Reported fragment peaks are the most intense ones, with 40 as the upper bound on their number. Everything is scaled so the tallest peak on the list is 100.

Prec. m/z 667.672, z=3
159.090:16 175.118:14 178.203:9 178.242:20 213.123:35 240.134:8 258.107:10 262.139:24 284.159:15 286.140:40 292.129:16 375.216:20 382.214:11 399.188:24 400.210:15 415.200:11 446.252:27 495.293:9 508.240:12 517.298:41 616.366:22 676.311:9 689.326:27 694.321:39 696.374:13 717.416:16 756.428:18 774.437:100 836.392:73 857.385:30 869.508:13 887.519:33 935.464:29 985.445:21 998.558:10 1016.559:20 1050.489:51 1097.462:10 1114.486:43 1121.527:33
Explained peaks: 262.139 = y2 +DK, 517.298 = y5 +AAI, 616.366 = y6 +V, 717.416 = y7 +T, 774.437 = y8 +G, 887.519 = y9 +L, 1016.559 = y10 +E, 508.240 = b4, 694.321 = b5 +W, 857.385 = b6 +Y, 985.445 = b7 +Q, 1114.486 = b8 +E, 756.428 = y8-H2O, 869.508 = y9-H2O, 998.558 = y10-H2O, 240.134 = b2-H2O, 676.311 = b5-H2O, 1097.462 = b8-NH3, 258.107 = int. QE, 292.129 = int. YQ, 159.090 = imm. W
What it could be:
#1 KESYWYQELGTVAAIDK (likely)
#2 KESYWYQEIGTVAAIDK (long shot)
Leucine and isoleucine cannot be told apart here.
Neutral mass: 1999.994 Da

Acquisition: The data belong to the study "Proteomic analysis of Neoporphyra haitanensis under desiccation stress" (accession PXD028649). This one is from Pyropia haitanensis. Enzyme used for proteolysis: trypsin. Mass spectrometer Orbitrap Fusion Lumos, fragmentation HCD.